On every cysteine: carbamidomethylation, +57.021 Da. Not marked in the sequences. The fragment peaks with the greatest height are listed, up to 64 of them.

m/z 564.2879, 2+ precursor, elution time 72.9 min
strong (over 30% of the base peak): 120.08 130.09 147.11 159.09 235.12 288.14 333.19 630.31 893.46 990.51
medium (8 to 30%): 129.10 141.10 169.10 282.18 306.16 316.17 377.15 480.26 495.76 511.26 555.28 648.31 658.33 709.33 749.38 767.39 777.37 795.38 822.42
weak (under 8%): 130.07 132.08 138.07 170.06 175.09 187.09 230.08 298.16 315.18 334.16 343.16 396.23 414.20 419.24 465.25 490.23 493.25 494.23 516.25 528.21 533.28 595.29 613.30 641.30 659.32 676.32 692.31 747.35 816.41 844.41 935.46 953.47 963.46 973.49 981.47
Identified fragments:
imm(F): 120.08
y1-H2O: 129.10
y1-NH3: 130.09
int PA-CO: 141.10
y1: 147.11
imm(W): 159.09
int PA: 169.10
int ND: 230.08
b2: 235.12
int PAL: 282.18
b3-H2O: 288.14
b3: 306.16
y2-H2O: 315.18
y2-NH3: 316.17
y2: 333.19
int FW: 334.16
int LND: 343.16
int NDF: 377.15
int PALN: 396.23
int ALND: 414.20
b4: 419.24
y3: 480.26
int LNDF: 490.23
y8²⁺: 495.76
int PALND: 511.26
b5: 533.28
p-H2O²⁺: 555.28
y4: 595.29
b6-H2O: 630.31
b6: 648.31
int PALNDF: 658.33
y5-NH3: 692.31
y5: 709.33
a7: 767.39
b7-H2O: 777.37
b7: 795.38
y6: 822.42
y7: 893.46
a8: 953.47
y8-NH3: 973.49
b8: 981.47
y8: 990.51
Best match: HPALNDFWK
Match confidence: 99%
Could also be: none close
Elemental formula: C54H74N14O13
Monoisotopic mass: 1126.5560 Da
Explained intensity: 89%
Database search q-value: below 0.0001
Organism: Bombyx mori
Order not shown by the fragments: none

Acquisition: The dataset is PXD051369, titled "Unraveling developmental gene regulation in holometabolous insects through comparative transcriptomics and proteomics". The sample under study is from Bombyx mori. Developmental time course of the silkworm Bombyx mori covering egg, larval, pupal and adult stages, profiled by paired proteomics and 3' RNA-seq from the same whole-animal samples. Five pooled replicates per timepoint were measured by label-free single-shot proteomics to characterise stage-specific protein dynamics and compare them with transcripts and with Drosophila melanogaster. Recorded for this sample: material: whole animal; time: egg, freshly laid (white); stage: egg. Digestion of the proteins employed trypsin. Tandem mass spectra were obtained on Orbitrap Exploris 480 by means of HCD fragmentation.